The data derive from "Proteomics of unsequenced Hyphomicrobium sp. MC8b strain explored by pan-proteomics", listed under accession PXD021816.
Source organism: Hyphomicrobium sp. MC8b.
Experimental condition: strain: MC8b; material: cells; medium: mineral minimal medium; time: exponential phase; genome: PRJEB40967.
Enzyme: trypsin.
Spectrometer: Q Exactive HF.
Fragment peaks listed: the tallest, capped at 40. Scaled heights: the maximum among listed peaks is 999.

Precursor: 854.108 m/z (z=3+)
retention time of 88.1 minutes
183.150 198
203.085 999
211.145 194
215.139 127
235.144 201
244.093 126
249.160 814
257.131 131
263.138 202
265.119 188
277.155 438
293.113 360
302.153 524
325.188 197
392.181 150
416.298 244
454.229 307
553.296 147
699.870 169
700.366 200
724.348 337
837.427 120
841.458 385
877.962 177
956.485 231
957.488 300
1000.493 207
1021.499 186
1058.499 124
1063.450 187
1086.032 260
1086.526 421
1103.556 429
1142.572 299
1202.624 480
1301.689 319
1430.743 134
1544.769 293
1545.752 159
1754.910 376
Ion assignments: y(3) = 416.298, y(6) = 841.458, y(7) = 956.485, y(8) = 1103.556, y(9) = 1202.624, y(10) = 1301.689, y(11) = 1430.743, y(12) = 1544.769, y(14) = 1754.910, y(14)++ = 877.962, b(2) = 203.085, b(3) = 302.153, y(8)-NH3 = 1086.526, internal LP-CO = 183.150, internal LP = 211.145, internal VY-CO = 235.144, internal NE = 244.093, internal VY = 263.138, internal YE-CO = 265.119, internal YE = 293.113, internal PLN = 325.188, internal VYE = 392.181, internal PLNE = 454.229, internal PLNEV = 553.296
Rank 1: AMVVYELPLNEVVFDFYDRLK (secure, 99%)
Calculated monoisotopic mass: 2559.3083 Da
Explained intensity: 64%
Cleavages seen: 11 of 20
Protein: Elongation factor 4 (lepA, A0A1I7MU48)
Precursor neutral mass: 2559.302 Da
Order taken from the database: A1-M2, V4-L7, P8-L9, F16-D18, R19-K21